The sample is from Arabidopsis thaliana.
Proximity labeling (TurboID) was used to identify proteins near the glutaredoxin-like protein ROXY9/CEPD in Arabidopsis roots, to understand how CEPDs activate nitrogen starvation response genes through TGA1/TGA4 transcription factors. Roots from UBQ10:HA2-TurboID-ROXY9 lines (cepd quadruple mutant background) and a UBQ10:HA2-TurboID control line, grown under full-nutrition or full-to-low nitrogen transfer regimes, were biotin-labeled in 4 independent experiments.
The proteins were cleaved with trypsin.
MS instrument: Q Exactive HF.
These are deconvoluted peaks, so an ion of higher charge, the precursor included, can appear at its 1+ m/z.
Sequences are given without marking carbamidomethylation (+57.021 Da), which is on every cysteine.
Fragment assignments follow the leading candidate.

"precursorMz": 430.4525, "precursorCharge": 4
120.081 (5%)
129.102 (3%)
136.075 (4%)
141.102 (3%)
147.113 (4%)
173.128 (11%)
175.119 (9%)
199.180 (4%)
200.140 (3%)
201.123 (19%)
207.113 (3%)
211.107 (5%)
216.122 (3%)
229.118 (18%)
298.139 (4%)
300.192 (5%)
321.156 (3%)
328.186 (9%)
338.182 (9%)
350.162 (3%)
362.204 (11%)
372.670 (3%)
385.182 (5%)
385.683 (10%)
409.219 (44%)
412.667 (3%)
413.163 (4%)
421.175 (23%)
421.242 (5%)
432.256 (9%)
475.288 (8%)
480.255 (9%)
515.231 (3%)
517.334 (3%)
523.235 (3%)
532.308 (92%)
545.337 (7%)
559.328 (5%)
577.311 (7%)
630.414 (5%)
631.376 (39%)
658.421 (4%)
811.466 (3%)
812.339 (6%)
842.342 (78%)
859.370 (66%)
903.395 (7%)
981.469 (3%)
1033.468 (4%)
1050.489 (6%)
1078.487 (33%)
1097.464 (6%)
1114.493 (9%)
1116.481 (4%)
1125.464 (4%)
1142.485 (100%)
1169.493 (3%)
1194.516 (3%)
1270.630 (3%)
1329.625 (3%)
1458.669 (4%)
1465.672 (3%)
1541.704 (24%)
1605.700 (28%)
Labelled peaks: 175.119 = y1 | 338.182 = y2 | 409.219 = y3 | 480.255 = y4 | 577.311 = y5 | 1458.669 = y12 | 1605.700 = y13 | 1142.485 = b9 | 321.156 = y2-17 | 1541.704 = y13-64 | 1078.487 = b9-64 | 1125.464 = b9-17 | 1114.493 = a9 | 136.075 = immonium Y
Candidates:
* LM(ox)EQLVYPNPAAYR with a calcium ion in place of two protons (+37.947 Da) (unlocalised)	0.90